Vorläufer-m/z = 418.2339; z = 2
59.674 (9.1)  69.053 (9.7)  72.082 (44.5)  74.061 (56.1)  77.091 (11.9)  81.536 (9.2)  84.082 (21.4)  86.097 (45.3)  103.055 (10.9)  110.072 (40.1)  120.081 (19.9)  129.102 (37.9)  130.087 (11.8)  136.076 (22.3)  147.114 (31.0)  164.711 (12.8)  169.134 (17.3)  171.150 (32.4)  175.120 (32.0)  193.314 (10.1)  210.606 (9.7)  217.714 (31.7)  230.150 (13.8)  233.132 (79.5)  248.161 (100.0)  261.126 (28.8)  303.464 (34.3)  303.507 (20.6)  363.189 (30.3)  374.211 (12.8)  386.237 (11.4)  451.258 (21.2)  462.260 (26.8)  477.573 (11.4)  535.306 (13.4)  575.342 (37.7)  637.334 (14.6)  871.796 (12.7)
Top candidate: M[Oxidation]LLVDTK
Estimated confidence: confident
Molecular formula: C36H66N8O12S; Calculated monoisotopic mass: 834.4521 Da; Backbone bonds with an ion: 5 of 6; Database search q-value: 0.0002; Protein match: Glutamate synthase [NADH] (Glts, M9NFH8); Location: 475-481; Order not shown by the fragments: M1-L2
Matched peaks:
72.082	imm. V
74.061	imm. T
84.082	imm. K-NH3
86.097	imm. L/I
129.102	y1-H2O
130.087	y1-NH3
147.114	y1
230.150	y2-H2O
233.132	a2
248.161	y2
261.126	b2
363.189	y3
374.211	b3
386.237	parent-CH4SO++
462.260	y4
575.342	y5

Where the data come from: Organism of origin: Drosophila melanogaster. The sample: material: cultured cells; medium: Schneider's Drosophila medium; time: 48 h. Enzyme used for proteolysis: trypsin. Instrument used: Q Exactive HF. Fragmentation used: HCD.